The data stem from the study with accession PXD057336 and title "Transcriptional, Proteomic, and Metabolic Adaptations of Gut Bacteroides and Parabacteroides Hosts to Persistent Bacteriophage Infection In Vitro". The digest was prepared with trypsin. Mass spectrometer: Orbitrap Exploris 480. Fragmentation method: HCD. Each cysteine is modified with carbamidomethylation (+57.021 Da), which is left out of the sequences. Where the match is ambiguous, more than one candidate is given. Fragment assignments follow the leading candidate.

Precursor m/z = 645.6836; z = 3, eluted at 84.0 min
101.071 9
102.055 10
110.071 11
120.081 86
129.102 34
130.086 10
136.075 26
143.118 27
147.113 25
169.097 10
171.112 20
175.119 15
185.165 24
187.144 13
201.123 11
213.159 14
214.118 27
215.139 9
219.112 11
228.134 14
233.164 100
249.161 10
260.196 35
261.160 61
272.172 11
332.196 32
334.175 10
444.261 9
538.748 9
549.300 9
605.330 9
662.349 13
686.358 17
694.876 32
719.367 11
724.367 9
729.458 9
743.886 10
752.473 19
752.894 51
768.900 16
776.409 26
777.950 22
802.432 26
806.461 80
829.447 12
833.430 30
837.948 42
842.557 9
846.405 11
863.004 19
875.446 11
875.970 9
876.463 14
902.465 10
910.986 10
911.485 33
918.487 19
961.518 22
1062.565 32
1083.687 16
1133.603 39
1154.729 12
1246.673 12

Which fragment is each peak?
102.055 → E immonium
120.081 → F immonium
129.102 → y_1-H2O
130.086 → y_1-NH3
143.118 → int(AV-CO)
147.113 → y_1
171.112 → int(AV)
219.112 → int(FA)
228.134 → int(NL)
233.164 → a_2
260.196 → y_2
261.160 → b_2
332.196 → b_3
743.886 → y_14-H2O^2
752.894 → y_14^2
837.948 → y_16^2
911.485 → y_17^2
961.518 → y_8
1062.565 → y_9
1133.603 → y_10

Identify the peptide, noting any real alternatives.
LFAVGSNLATDLEKTDLK
Match confidence: very high, 99%
Next best: nothing close

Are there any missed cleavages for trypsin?
Cleavage did not occur after K14; the total is 1.

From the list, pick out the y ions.
y1, y2, y8, y9, y10, y14, y16 and y17.